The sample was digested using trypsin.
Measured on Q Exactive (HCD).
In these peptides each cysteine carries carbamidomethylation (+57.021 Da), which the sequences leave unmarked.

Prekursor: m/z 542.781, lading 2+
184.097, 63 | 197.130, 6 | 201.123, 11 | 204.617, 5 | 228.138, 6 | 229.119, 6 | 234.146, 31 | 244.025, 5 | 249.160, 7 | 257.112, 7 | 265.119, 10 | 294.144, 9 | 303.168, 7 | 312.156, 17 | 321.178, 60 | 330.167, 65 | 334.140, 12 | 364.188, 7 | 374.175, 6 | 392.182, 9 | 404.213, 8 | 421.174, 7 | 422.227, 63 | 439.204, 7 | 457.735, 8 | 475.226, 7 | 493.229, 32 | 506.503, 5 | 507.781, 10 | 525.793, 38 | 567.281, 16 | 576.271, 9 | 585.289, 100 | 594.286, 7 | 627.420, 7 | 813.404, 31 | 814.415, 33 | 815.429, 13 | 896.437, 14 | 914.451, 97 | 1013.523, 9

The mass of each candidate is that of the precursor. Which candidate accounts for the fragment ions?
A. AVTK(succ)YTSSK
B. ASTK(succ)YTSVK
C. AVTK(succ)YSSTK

It's A: AVTK(succ)YTSSK. b and y ions matched: 8 for A, 1 for B and 6 for C.

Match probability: 90%
Annotation:
mz,ion
201.123,int(VT)
234.146,y(2)
265.119,int(YT)
303.168,y(3)-H2O
312.156,int(TK(succ)-H2O)
321.178,y(3)
330.167,int(TK(succ))
364.188,int(K(succ)Y-CO)
392.182,int(K(succ)Y)
404.213,y(4)-H2O
422.227,y(4)
457.735,y(7)²⁺
493.229,int(TK(succ)Y)
567.281,y(5)-H2O
585.289,y(5)
813.404,y(6)
896.437,y(7)-H2O
914.451,y(7)
1013.523,y(8)